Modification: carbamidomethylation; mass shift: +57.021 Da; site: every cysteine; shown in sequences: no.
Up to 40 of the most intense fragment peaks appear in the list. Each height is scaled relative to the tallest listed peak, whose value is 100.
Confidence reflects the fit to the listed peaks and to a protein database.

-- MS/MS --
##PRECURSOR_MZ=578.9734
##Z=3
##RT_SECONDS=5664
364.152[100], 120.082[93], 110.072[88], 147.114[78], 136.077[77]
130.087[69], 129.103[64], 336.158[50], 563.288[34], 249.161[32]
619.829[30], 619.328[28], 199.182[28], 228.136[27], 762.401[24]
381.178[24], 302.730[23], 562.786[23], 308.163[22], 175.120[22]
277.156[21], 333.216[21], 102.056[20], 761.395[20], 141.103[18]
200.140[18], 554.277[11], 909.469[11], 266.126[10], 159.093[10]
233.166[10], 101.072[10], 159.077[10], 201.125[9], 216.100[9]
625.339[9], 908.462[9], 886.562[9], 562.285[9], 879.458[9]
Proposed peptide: [+42.0106]-IETIINTFHQYSVK
Reliability: 0.90
Modifications: acetylation on the N-terminus
Share of listed intensity explained: 47%
Backbone bonds with an ion: 5 of 13
Protein: Protein S100-A9 (S100A9, P06702)
Location: 12-25
Species: Homo sapiens
Measured neutral mass: 1733.898 Da
Peak annotations: 147.114 -> y1 +K | 333.216 -> y3 +SV | 761.395 -> y6 +HQY | 908.462 -> y7 +F | 562.285 -> y9++ +NT | 129.103 -> y1-H2O | 130.087 -> y1-NH3 | 101.072 -> Imm-Q | 102.056 -> Imm-E | 110.072 -> Imm-H | 120.082 -> Imm-F | 136.077 -> Imm-Y

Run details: The sample originates from Homo sapiens. Experimental condition: material: saliva; clinical group: healthy; fraction: 1. MS2 fragmentation method: HCD.